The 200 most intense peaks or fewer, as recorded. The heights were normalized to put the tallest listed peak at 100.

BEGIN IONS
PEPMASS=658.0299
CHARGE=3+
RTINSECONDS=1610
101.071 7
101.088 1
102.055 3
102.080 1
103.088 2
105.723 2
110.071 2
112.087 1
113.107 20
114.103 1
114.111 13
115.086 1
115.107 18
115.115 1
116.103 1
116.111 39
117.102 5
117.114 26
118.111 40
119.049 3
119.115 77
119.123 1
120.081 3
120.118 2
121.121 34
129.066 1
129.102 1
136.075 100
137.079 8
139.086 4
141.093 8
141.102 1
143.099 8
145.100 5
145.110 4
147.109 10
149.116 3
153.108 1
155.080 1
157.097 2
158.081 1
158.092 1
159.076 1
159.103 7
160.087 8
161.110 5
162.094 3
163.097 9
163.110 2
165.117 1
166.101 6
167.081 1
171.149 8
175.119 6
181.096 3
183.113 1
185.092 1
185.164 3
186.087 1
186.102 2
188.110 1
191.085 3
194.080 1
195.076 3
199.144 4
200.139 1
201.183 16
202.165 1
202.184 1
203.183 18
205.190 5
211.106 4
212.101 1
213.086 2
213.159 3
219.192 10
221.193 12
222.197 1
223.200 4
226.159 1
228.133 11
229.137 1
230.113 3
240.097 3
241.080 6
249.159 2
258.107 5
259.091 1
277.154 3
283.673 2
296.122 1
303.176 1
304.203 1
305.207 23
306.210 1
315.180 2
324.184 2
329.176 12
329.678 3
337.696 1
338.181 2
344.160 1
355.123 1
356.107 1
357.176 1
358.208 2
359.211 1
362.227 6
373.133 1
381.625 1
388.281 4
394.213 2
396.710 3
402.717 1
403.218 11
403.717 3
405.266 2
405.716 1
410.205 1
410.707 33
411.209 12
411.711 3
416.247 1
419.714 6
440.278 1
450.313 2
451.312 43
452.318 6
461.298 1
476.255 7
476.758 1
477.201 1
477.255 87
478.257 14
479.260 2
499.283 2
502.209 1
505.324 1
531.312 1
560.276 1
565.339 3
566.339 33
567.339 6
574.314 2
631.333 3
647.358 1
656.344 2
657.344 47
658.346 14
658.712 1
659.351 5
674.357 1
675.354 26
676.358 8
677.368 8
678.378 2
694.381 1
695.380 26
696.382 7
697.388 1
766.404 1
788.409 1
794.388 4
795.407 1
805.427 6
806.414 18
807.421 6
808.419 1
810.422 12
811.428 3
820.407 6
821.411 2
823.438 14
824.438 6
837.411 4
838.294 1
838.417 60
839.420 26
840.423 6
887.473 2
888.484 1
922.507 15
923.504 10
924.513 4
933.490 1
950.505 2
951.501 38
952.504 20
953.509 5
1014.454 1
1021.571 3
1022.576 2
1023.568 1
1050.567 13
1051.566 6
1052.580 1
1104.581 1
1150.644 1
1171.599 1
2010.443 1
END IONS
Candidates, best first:
1) (itraq8)-GDPTYLVVQEDK(itraq8) | 99%
Chemical formula: C74[13C]14H142N20[15N]2O28; Precursor mass error: -4.8 ppm; Backbone bonds with an ion: 11 of 11; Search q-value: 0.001; Source protein: Cytochrome b6-f complex iron-sulfur subunit (petC, B0JXB7); Position in protein: 85-96; Organism: Microcystis aeruginosa; Stretches of unproven order: none
Marked peaks: 101.071 is immonium Q, 102.055 is immonium E, 113.107 is reporter, 114.103 is reporter, 114.111 is reporter, 115.107 is reporter, 115.115 is reporter, 116.103 is reporter, 116.111 is reporter, 117.102 is reporter, 117.114 is reporter, 118.111 is reporter, 119.115 is reporter, 120.118 is reporter, 121.121 is reporter, 136.075 is immonium Y, 137.079 is immonium Y M+1, 171.149 is int. VV-28, 185.164 is int. LV-28, 199.144 is int. VV, 200.139 is int. VQ-28, 213.086 is int. DP, 213.159 is int. LV, 226.159 is y1^2, 228.133 is int. VQ, 229.137 is int. VQ M+1, 230.113 is int. QE-28, 240.097 is int. QE-18, 249.159 is int. YL-28, 258.107 is int. QE, 277.154 is int. YL, 283.673 is y2^2, 305.207 is cleaved tag, 306.210 is cleaved tag M+1, 355.123 is int. QED-18, 362.227 is b1, 373.133 is int. QED, 403.218 is y4-18^2, 403.717 is y4-18^2 M+1, 451.312 is y1, 452.318 is y1 M+1, 477.255 is b2, 478.257 is b2 M+1, 479.260 is b2 M+2, 566.339 is y2, 567.339 is y2 M+1, 574.314 is b3, 647.358 is a4, 675.354 is b4, 676.358 is b4 M+1, 677.368 is y3-18, 695.380 is y3, 696.382 is y3 M+1, 697.388 is y3 M+2, 805.427 is y4-18, 806.414 is y4-17, 807.421 is y4-17 M+1, 808.419 is y4-17 M+2, 810.422 is a5, 811.428 is a5 M+1, 820.407 is b5-18, 821.411 is b5-18 M+1, 823.438 is y4, 824.438 is y4 M+1, 838.417 is b5, 839.420 is b5 M+1, 840.423 is b5 M+2, 922.507 is y5, 923.504 is a6, 924.513 is a6 M+1, 933.490 is b6-18, 951.501 is b6, 952.504 is b6 M+1, 953.509 is b6 M+2, 1021.571 is y6, 1022.576 is a7, 1050.567 is b7, 1051.566 is b7 M+1

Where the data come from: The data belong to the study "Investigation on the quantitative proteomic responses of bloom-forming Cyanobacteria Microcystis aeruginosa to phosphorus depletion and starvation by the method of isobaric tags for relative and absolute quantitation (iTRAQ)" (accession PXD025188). Species: Microcystis aeruginosa. Cells ground in liquid nitrogen, TCA/acetone precipitation, SDT lysis, FASP trypsin digestion, 8-plex iTRAQ labelling, pooled, SCX fractionation into 15 fractions, C18 nanoLC-MS/MS (60 min) on Q Exactive, positive mode, top-10 HCD. Sample conditions: strain: FACHB-905; material: cells; medium: BG-11 with varied phosphorus; time: 7 days; mixed conditions: phosphorus 5.4 mg/L (2 replicates), 0.054 mg/L (3 replicates), 0 mg/L (3 replicates); fraction: SCX fraction 10. Proteolysis: trypsin. For these measurements the instrument was Q Exactive HF and fragmentation was done by HCD.